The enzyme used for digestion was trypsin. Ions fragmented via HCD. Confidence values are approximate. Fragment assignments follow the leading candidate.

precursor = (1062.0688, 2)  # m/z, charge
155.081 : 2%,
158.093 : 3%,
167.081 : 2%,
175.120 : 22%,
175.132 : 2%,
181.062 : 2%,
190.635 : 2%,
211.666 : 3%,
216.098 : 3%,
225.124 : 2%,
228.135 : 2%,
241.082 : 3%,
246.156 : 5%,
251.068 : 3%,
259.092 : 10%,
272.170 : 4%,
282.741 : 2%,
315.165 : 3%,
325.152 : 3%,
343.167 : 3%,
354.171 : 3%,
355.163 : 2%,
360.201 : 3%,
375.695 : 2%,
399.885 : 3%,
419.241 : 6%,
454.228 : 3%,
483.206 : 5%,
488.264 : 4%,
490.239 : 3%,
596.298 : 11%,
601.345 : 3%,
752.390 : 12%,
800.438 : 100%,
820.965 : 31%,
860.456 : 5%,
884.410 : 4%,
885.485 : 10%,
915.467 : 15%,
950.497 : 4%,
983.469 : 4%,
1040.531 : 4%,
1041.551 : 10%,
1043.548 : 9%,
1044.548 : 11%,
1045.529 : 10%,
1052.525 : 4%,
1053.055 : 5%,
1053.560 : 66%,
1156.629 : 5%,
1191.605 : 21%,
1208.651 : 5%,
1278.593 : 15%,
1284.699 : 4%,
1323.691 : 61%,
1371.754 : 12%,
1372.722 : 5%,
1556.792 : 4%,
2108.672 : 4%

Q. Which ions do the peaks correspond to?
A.
  175.120 y1
  246.156 y2
  360.201 y3
  488.264 y4
  601.345 y5
  800.438 y7
  915.467 y8
  1043.548 y9
  1156.629 y10
  1284.699 y11
  1371.754 y12
  820.965 y14++
  885.485 y15++
  225.124 b2
  354.171 b3
  483.206 b4
  596.298 b5
  752.390 b6
  1208.651 b10
  1323.691 b11
  158.093 y1-NH3
  343.167 y3-NH3
  1053.055 precursor-H2O++
  1053.560 precursor-NH3++
  216.098 int(SQ)
  241.082 int(EE-H2O)
  259.092 int(EE)
  315.165 int(KDA)
  1044.548 y9 M+1

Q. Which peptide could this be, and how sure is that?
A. [Gln->pyro-Glu]-QIEELRSQIKDAQLQNAR
Assignment confidence: 0.99